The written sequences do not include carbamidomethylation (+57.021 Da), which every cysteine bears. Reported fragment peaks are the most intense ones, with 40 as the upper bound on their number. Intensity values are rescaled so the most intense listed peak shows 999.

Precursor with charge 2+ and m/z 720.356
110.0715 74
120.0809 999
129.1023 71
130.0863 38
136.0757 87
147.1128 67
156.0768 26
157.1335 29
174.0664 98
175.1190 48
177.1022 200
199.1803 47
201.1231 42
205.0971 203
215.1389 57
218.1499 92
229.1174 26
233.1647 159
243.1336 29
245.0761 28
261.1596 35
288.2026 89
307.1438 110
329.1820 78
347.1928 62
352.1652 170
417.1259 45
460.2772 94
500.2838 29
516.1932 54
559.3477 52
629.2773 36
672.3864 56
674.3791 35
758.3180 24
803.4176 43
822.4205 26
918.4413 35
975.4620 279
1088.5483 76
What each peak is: 147.1128 is y1, 218.1499 is y2, 347.1928 is y3, 460.2772 is y4, 559.3477 is y5, 803.4176 is y7, 918.4413 is y8, 975.4620 is y9, 1088.5483 is y10, 205.0971 is b2, 352.1652 is b3, 129.1023 is y1-H2O, 130.0863 is y1-NH3, 201.1231 is y2-NH3, 329.1820 is y3-H2O, 177.1022 is a2, 215.1389 is int. LE-CO, 233.1647 is int. FI-CO, 243.1336 is int. LE, 245.0761 is int. DE, 261.1596 is int. FI, 417.1259 is int. GDED, 120.0809 is imm F
Peptide candidates:
1. GFFIGDEDVLEAK, probability 0.99
Modifications: none
Calculated monoisotopic mass: 1438.6980 Da
Share of listed intensity explained: 77%
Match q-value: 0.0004
Neutral mass: 1438.697 Da
Residues the ladder does not order: G1-F2, E7-D8

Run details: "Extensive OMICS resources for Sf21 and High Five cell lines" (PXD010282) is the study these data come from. The study covers Spodoptera frugiperda and Trichoplusia ni. Proteins were proteolysed with trypsin. These are deconvoluted peaks, so an ion of higher charge, the precursor included, can appear at its 1+ m/z.